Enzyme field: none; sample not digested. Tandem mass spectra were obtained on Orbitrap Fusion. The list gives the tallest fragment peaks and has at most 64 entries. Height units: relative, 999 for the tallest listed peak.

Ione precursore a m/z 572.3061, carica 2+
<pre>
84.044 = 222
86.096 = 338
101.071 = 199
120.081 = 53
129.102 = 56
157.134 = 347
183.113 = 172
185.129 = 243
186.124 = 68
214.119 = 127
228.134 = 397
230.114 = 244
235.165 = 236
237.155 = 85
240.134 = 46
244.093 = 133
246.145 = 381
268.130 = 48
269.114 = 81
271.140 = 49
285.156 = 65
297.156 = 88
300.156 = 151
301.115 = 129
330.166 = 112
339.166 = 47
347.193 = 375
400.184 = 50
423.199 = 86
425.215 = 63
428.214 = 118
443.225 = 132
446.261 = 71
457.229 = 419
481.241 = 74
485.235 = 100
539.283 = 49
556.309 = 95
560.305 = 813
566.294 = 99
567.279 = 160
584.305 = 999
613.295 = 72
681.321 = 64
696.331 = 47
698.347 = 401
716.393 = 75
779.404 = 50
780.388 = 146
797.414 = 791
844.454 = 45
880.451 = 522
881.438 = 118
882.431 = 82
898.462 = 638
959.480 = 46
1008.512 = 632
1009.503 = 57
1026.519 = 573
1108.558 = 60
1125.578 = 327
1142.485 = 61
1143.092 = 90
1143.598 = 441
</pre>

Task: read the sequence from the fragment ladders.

A precursor at m/z 572.3061 with charge 2+ means a neutral mass of 1142.598 Da.

The y ions, taken from the C-terminus, build up from water plus a proton (19.018):
y2 246.145: +227.127 = maybe A + R, or L/I + N, or Q + V; order not shown
y3 347.193: +101.048 = T
y4 446.261: +99.068 = V
y5 560.305: +114.044 = N
y? 716.393: +156.088 = maybe R, or G + V; order not shown
y? 844.454: +128.061 = Q
y? 959.480: +115.026 = D
Last y -> MH+ (whole peptide): 184.12 = maybe A + L/I; order not shown

Reading the b ions from the N-terminus, with a proton (1.007) as the start:
b2 185.129: +184.122 = maybe A + L/I; order not shown
b3 300.156: +115.027 = D
b4 428.214: +128.058 = Q
b5 485.235: +57.021 = G
b6 584.305: +99.070 = V
b7 698.347: +114.042 = N
b8 797.414: +99.067 = V
b9 898.462: +101.048 = T
b10 1026.519: +128.057 = Q
Beyond the last b ion, up to the whole peptide (MH+, less water): 99.08 = V

These singly charged ions give only part of the sequence: <184.122>DQGVNVTQV.

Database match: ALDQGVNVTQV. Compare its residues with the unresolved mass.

AL accounts for the 184.122 gap (calc. 184.121).
Calculated mass 1142.593 Da; observed 1142.598 Da.

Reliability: secure, 99%
Assigned peaks: [(84.044, "imm. Q-NH3"), (86.096, "imm. L/I"), (101.071, "imm. Q"), (157.134, "a(2)"), (185.129, "b(2)"), (186.124, "VN-CO internal"), (214.119, "VN internal"), (228.134, "y(2)-H2O"), (230.114, "TQ internal"), (244.093, "DQ internal"), (246.145, "y(2)"), (271.140, "GVN internal"), (285.156, "QGV internal"), (300.156, "b(3)"), (301.115, "DQG internal"), (330.166, "y(3)-NH3"), (347.193, "y(3)"), (400.184, "DQGV internal"), (428.214, "b(4)"), (443.225, "NVTQ internal"), (446.261, "y(4)"), (485.235, "b(5)"), (556.309, "a(6)"), (560.305, "y(5)"), (566.294, "b(6)-H2O"), (567.279, "b(6)-NH3"), (584.305, "b(6)"), (681.321, "b(7)-NH3"), (698.347, "b(7)"), (716.393, "y(7)"), (779.404, "b(8)-H2O"), (780.388, "b(8)-NH3"), (797.414, "b(8)"), (844.454, "y(8)"), (880.451, "b(9)-H2O"), (881.438, "b(9)-NH3"), (898.462, "b(9)"), (959.480, "y(9)"), (1008.512, "b(10)-H2O"), (1009.503, "b(10)-NH3"), (1026.519, "b(10)"), (1143.598, "p")]